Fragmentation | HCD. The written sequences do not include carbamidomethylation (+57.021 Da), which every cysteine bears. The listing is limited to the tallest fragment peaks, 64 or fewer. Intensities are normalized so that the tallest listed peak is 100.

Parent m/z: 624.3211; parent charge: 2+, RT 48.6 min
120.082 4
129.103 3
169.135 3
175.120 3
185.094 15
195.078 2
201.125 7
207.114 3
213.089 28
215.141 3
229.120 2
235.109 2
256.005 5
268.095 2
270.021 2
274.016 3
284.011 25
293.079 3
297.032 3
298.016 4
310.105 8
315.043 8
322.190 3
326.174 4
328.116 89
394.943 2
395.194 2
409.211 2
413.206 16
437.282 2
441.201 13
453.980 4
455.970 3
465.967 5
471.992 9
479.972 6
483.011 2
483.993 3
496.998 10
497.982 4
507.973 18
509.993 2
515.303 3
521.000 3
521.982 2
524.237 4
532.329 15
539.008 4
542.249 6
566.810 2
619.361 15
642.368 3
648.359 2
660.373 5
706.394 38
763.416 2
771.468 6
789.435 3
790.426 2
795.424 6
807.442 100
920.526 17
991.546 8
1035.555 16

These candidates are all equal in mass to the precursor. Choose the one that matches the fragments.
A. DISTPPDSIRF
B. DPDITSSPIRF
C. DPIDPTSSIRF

B (DPDITSSPIRF).

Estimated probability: 99%
Assignments: y7 807.442; b3 328.116; y6 706.394; b2 213.089; y8 920.526; y9 1035.555; a4 413.206; y4 532.329; y5 619.361; a2 185.094; b4 441.201; b3-H2O 310.105; int DI-CO 201.125; b5 542.249; int PDI 326.174; immonium F 120.082; b5-H2O 524.237; y4-NH3 515.303; int IT 215.141; y2 322.190; y7-H2O 789.435; y10++ 566.810; int DI 229.120; b2-H2O 195.078